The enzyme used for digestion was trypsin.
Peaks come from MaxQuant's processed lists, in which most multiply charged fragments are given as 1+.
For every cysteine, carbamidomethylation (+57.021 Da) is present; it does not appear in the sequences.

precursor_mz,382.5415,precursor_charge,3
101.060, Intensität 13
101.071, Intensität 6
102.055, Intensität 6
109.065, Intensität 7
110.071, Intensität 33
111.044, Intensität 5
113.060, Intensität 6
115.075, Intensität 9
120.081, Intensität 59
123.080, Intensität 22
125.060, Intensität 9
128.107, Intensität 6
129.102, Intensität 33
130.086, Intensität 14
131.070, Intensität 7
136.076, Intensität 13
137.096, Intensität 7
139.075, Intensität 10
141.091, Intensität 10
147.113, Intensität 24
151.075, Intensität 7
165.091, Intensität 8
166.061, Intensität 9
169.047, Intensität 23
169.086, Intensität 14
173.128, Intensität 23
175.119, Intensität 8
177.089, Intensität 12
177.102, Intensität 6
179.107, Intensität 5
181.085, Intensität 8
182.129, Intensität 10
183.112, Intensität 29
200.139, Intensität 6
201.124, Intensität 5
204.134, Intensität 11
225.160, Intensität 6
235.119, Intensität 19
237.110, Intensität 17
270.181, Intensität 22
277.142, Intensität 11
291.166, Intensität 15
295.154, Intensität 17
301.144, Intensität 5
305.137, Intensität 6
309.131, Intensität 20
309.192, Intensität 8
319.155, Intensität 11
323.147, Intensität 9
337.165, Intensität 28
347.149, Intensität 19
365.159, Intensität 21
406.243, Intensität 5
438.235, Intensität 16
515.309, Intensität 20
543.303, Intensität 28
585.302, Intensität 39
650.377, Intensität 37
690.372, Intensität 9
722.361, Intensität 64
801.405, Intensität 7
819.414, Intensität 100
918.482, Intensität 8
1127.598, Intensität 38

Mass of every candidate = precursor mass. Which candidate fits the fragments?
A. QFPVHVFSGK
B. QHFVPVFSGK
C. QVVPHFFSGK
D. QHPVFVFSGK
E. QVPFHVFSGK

Pick C, QVVPHFFSGK.

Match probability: 0.99
Assignments: {"a1": 101.07, "immonium H": 110.07, "immonium F": 120.08, "y1-H2O": 129.10, "y1-NH3": 130.09, "y1": 147.11, "a2": 200.14, "y2": 204.13, "int(PH)": 235.12, "y3": 291.17, "b3-H2O": 309.19, "b4-H2O": 406.24, "y4": 438.24, "b5-H2O": 543.30, "y5": 585.30, "b6-H2O": 690.37, "y6": 722.36, "y7-H2O": 801.41, "y7": 819.41, "y8": 918.48}